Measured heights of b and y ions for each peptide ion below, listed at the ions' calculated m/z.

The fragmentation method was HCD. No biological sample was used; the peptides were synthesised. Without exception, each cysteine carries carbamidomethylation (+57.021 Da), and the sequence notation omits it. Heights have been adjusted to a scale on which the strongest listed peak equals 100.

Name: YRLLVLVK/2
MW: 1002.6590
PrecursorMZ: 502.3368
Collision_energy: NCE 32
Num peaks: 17
147.113 59 y1+
246.181 27 y2+
273.674 1 b4++
320.172 3 b2+
323.208 3 b5++
359.265 6 y3+
379.750 5 b6++
420.805 1 y7++
429.284 1 b7++
433.256 1 b3+
458.334 2 y4+
546.340 11 b4+
571.418 1 y5+
645.408 55 b5+
684.502 3 y6+
758.492 100 b6+
857.561 49 b7+

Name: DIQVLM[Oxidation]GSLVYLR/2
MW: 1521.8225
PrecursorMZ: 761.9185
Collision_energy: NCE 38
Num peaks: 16
175.119 46 y1+
229.118 56 b2+
288.203 15 y2+
357.177 100 b3+
451.266 34 y3+
456.245 28 b4+
534.299 2 y9++
550.335 16 y4+
569.329 3 b5+
663.419 13 y5+
750.451 12 y6+
807.472 84 y7+
954.508 26 y8+
1067.592 25 y9+
1166.660 9 y10+
1294.719 1 y11+

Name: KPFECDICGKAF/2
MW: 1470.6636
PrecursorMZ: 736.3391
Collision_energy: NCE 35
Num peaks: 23
166.086 50 y1+
226.155 56 b2+
237.123 30 y2+
365.218 29 y3+
373.223 24 b3+
422.240 24 y4+
502.266 17 b4+
582.270 31 y5+
618.281 10 b10++
653.800 49 b11++
662.297 18 b5+
672.292 10 y11++
695.354 7 y6+
777.324 100 b6+
810.381 7 y7+
890.408 93 b7+
970.412 10 y8+
1050.438 53 b8+
1099.455 9 y9+
1107.460 60 b9+
1235.555 7 b10+
1246.523 10 y10+
1343.576 12 y11+

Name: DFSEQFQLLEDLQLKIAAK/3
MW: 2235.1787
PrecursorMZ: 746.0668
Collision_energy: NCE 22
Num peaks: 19
147.113 1 y1+
263.103 40 b2+
289.187 1 y3+
350.135 14 b3+
402.271 1 y4+
442.800 2 y8++
479.177 4 b4+
500.314 1 y9++
564.835 4 y10++
607.236 5 b5+
621.377 5 y11++
677.919 7 y12++
741.948 18 y13++
754.304 3 b6+
815.482 30 y14++
879.512 33 y15++
944.033 26 y16++
987.549 100 y17++
1241.746 1 y11+

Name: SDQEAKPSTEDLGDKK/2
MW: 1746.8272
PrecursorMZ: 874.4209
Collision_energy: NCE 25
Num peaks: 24
147.113 4 y1+
275.208 38 y2+
331.125 8 b3+
447.256 5 y4+
460.167 20 b4+
531.205 35 b5+
560.340 26 y5+
644.841 9 y12++
659.299 10 b6+
675.367 4 y6+
709.362 10 y13++
737.321 4 b14++
773.391 47 y14++
801.368 14 b15++
944.432 3 b9+
1073.475 5 b10+
1089.542 100 y10+
1188.501 25 b11+
1217.637 15 y11+
1288.674 11 y12+
1301.586 7 b12+
1417.717 3 y13+
1473.634 43 b14+
1601.729 7 b15+

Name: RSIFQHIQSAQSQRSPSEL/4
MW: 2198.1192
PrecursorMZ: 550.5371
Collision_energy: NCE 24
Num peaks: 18
132.102 50 y1+
244.140 3 b2+
261.145 2 y2+
385.209 4 b6++
441.751 5 b7++
505.780 7 b8++
549.296 8 b9++
556.629 7 b14+++
584.815 6 b10++
585.640 11 b15+++
632.352 5 b5+
647.001 38 b17+++
648.844 4 b11++
681.680 7 y18+++
688.362 3 y6+
690.016 100 b18+++
769.410 4 b6+
816.421 3 y7+

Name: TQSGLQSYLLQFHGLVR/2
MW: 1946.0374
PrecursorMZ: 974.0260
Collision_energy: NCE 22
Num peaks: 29
175.119 58 y1+
230.114 28 b2+
274.187 19 y2+
317.146 8 b3+
374.167 5 b4+
387.271 10 y3+
444.293 75 y4+
487.251 28 b5+
581.352 56 y5+
615.310 27 b6+
728.420 68 y6+
730.904 13 y12++
787.446 5 y13++
815.957 28 y14++
856.479 71 y7+
859.473 100 y15++
865.405 14 b8+
923.502 5 y16++
969.563 67 y8+
978.489 20 b9+
1082.647 47 y9+
1091.573 17 b10+
1219.632 15 b11+
1245.710 29 y10+
1332.742 49 y11+
1366.700 13 b12+
1460.801 31 y12+
1673.865 7 b15+
1717.938 13 y15+

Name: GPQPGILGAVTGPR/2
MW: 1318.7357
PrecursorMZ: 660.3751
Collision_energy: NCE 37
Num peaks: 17
155.081 35 b2+
175.119 40 y1+
272.172 5 y2+
283.140 41 b3+
329.188 6 y7++
329.193 6 y3+
430.241 14 y4+
437.214 18 b5+
519.309 8 y11++
529.309 9 y5+
550.298 10 b6+
600.346 10 y6+
657.368 79 y7+
770.452 100 y8+
883.536 10 y9+
940.557 23 y10+
1037.610 41 y11+

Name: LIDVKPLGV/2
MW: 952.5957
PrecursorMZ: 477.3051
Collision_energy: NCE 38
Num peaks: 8
118.086 57 y1+
175.108 7 y2+
227.175 16 b2+
288.192 16 y3+
385.245 100 y4+
513.340 17 y5+
612.408 8 y6+
727.435 13 y7+

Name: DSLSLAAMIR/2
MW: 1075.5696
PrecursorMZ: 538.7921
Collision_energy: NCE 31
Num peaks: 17
175.119 10 y1+
203.066 16 b2+
288.203 5 y2+
316.150 10 b3+
337.705 1 y6++
381.221 1 y7++
403.182 12 b4+
419.243 10 y3+
437.763 1 y8++
490.281 36 y4+
516.266 2 b5+
561.318 98 y5+
587.304 1 b6+
658.341 1 b7+
674.402 55 y6+
761.434 100 y7+
874.518 12 y8+

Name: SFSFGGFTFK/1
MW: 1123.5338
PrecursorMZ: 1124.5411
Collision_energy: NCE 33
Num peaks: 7
147.113 63 y1+
235.108 47 b2+
294.181 79 y2+
322.140 51 b3+
395.229 100 y3+
599.319 40 y5+
656.340 86 y6+